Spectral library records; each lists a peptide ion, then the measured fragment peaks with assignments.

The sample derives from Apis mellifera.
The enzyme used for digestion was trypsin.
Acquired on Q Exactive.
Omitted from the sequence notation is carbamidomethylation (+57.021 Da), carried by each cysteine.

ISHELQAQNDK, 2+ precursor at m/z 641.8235
	110.072|90 Imm-H
	129.102|33 y1-H2O
	147.113|22 y1
	225.098|45 int(SH)
	239.114|11 int(HE-CO)
	249.098|11 int(HE-H2O)
	259.165|16
	262.140|24 y2
	267.109|34 int(HE)
	320.171|24 b3-H2O
	338.182|29 b3
	353.182|9
	354.140|29 int(SHE)
	359.157|12 y3-NH3
	362.182|11
	376.182|37 y3
	439.233|11 a4
	467.225|49 b4
	487.214|17 y4-NH3
	504.241|12 y4
	508.252|9 int(HELQ)
	575.277|57 y5
	580.308|14 b5
	595.281|11
	666.316|12
	685.327|10 y6-H2O
	686.310|27 y6-NH3
	703.334|31 y6
	708.368|13 b6
	710.354|8
	779.408|12 b7
	799.405|9
	816.420|98 y7
	910.412|9
	927.451|16 y8-H2O
	945.463|100 y8
	1064.493|8
	1082.517|73 y9
	1152.529|9 y10-NH3
	1169.546|37 y10
Certainty: 0.99